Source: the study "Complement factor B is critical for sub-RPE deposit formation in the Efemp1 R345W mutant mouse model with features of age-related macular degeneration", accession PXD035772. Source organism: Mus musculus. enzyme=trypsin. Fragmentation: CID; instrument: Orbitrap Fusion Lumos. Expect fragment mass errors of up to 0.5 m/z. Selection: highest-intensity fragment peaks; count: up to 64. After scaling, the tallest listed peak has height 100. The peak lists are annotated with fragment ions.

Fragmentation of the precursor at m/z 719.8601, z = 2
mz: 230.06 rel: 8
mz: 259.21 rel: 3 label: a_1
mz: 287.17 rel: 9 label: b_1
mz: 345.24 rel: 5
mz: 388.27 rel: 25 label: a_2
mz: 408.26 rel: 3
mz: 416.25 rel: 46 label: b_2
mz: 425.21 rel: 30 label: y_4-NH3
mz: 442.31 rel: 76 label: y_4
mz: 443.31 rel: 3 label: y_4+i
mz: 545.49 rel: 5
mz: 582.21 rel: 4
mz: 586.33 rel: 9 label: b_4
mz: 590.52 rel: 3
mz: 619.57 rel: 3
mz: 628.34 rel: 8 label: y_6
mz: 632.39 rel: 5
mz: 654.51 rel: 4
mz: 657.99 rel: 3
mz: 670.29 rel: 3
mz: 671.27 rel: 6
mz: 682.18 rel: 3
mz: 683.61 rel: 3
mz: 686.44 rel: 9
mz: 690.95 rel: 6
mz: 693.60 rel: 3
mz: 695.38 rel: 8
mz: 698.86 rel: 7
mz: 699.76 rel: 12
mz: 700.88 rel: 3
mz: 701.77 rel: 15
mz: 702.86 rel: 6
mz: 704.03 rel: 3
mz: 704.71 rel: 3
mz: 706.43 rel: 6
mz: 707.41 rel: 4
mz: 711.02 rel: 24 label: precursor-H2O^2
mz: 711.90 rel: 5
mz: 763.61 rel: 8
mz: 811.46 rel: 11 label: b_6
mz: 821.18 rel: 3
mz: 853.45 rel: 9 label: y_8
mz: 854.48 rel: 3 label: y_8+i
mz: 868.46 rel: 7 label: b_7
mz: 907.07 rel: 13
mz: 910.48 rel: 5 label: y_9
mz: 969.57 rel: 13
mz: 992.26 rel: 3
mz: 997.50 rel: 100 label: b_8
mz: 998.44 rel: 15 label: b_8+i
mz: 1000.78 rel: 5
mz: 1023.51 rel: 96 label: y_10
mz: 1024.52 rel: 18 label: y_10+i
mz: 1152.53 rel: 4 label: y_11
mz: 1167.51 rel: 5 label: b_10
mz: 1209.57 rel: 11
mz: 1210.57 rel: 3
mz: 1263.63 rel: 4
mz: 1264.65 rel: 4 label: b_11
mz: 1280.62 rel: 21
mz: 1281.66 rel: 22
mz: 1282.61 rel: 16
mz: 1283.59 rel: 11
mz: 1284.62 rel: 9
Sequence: [TMT6plex]-GEP[Oxidation]GPQGEP[Oxidation]GPR
ID confidence: more likely than not
Observed mass: 1437.706 Da